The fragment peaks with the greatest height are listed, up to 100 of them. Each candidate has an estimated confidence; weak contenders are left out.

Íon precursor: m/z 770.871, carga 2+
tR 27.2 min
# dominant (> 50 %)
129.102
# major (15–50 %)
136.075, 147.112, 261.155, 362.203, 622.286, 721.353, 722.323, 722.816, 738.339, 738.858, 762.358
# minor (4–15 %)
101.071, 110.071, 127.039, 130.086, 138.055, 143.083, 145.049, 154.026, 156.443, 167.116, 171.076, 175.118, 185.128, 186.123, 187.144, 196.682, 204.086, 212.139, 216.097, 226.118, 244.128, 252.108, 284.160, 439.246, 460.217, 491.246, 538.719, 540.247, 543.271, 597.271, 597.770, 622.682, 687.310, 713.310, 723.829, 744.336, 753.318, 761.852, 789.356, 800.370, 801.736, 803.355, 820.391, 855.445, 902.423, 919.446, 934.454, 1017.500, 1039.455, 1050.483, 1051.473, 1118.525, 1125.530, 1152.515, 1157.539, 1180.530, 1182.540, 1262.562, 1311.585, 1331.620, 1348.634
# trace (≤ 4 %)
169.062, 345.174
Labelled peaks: y_1 at 147.112, y_2 at 261.155, y_3 at 362.203, y_4 at 491.246, y_5 at 622.286, y_6 at 721.353, y_8 at 934.454, y_10 at 1182.540, y_11 at 1311.585, b_7 at 820.391, b_8 at 919.446, b_9 at 1050.483, y_1-H2O at 129.102, y_1-NH3 at 130.086, y_2-NH3 at 244.128, y_3-NH3 at 345.174, y_9-CH4SO at 1017.500, y_12-CH4SO at 1348.634, b_2-H2O at 212.139, b_7-NH3 at 803.355, b_8-NH3 at 902.423, b_11-H2O at 1262.562, precursor-H2O++ at 761.852, precursor-NH3++ at 762.358
Proposed sequence: KTETM[+15.9949]NVVMETNK, probability 0.99
Modified residues: oxidation on M5
Theoretical neutral mass: 1539.7273 Da
Intensity explained: 45%
Cleavages seen: 9 of 12
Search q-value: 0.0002
Organism: Homo sapiens
Precursor neutral mass: 1539.727 Da
Order taken from the database: K1-T2, T4-M5, N6-V7

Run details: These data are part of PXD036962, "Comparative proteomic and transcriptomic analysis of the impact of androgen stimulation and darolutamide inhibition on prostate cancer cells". Derived from Homo sapiens. Sample conditions: strain: VCaP; material: prostate cancer cell line. The proteins had been digested by trypsin. The instrument in this experiment was Q Exactive Plus; ions were fragmented by HCD.